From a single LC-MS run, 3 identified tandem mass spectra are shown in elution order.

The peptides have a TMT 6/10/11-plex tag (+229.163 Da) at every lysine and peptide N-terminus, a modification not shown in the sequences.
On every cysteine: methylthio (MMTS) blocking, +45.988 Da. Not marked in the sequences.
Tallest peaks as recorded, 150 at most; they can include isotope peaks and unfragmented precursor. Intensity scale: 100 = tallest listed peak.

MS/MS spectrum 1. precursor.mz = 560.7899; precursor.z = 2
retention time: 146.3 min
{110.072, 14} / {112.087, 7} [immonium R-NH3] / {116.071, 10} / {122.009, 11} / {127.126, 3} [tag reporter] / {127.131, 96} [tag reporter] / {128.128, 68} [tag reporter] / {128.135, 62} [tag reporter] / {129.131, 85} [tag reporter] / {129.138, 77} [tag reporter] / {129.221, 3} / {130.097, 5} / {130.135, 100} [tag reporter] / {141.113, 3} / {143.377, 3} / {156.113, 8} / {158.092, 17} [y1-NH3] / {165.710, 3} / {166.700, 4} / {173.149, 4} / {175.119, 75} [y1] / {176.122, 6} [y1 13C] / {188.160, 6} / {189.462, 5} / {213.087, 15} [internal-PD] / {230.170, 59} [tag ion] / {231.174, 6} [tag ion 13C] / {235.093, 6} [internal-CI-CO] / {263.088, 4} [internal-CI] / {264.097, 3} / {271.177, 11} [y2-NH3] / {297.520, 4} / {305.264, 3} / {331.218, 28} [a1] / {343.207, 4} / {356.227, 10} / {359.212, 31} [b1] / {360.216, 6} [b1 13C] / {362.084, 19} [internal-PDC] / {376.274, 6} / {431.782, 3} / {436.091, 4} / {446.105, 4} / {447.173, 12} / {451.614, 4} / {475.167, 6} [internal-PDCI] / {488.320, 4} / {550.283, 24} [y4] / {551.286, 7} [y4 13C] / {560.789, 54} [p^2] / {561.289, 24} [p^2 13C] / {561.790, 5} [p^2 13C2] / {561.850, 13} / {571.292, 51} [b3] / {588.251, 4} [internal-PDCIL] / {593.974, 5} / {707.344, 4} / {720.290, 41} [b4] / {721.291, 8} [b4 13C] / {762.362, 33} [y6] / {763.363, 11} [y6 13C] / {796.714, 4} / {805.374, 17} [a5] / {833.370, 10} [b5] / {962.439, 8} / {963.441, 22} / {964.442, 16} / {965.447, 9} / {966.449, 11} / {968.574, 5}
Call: EPDCILR (prob. 90%)

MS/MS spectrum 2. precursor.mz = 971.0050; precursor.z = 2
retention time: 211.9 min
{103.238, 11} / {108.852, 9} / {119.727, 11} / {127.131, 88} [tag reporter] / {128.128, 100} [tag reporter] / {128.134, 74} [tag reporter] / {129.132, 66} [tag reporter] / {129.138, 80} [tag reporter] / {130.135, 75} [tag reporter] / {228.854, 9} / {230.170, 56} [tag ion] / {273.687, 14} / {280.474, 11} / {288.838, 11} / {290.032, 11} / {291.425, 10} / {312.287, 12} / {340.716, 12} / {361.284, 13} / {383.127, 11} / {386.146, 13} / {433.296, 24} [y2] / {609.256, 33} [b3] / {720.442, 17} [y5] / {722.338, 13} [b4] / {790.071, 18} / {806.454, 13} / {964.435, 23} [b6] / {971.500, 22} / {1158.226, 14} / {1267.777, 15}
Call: CTELNQAWSSLGK (prob. 90%)

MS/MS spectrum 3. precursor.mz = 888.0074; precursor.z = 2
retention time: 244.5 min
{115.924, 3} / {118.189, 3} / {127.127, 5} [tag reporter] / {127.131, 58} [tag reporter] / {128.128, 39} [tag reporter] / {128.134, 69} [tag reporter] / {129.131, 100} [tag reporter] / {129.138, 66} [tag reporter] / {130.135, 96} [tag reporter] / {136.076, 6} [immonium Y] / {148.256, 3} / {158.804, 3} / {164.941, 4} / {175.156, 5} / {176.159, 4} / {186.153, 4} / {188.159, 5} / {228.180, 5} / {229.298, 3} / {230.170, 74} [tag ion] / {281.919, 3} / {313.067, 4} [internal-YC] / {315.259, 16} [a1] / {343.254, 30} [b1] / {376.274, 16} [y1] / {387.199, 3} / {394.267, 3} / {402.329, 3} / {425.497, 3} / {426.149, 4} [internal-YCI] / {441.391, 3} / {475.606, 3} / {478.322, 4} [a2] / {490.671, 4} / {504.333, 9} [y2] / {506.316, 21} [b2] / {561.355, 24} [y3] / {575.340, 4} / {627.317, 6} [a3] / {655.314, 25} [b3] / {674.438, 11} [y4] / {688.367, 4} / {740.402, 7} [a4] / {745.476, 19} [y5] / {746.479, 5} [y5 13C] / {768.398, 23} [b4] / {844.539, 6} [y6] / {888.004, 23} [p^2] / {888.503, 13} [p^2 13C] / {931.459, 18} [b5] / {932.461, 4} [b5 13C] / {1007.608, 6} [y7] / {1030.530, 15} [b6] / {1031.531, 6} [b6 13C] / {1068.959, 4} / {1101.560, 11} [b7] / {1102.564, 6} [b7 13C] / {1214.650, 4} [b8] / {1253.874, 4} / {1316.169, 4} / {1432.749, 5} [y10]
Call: LYCIYVAIGQK (prob. 99%)

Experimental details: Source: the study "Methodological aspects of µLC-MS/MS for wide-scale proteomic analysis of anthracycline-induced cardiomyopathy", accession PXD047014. Origin (species): Oryctolagus cuniculus. The sample: strain: New Zealand White; material: left ventricular myocardium; tmt channels: daunorubicin-treated and saline control, 3 animals each. Proteolysis: trypsin. Instrument: Q Exactive; fragmentation: HCD.